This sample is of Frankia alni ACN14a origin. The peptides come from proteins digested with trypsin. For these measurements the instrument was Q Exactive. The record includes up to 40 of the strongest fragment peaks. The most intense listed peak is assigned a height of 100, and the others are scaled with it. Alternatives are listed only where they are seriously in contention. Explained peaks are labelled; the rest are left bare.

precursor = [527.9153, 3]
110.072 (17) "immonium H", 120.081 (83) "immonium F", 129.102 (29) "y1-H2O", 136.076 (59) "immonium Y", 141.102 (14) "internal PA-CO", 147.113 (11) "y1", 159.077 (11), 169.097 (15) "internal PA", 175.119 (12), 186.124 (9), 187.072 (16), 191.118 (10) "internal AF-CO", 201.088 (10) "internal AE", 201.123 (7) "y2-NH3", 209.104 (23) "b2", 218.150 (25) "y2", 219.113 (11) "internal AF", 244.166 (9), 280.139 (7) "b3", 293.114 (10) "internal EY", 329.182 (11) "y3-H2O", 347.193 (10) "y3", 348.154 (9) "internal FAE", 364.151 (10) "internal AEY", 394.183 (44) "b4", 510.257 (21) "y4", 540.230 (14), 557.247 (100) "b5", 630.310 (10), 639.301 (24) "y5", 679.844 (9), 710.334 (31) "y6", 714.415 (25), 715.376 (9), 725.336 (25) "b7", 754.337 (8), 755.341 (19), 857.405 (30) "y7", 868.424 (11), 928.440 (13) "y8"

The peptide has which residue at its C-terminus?
Lysine (K)

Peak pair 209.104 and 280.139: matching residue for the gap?
Subtraction gives 71.035, which matches the residue mass of alanine (A) (71.037).

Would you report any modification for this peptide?
No, none to report.

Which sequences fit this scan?
HAANYPAFAEYEAK (99%)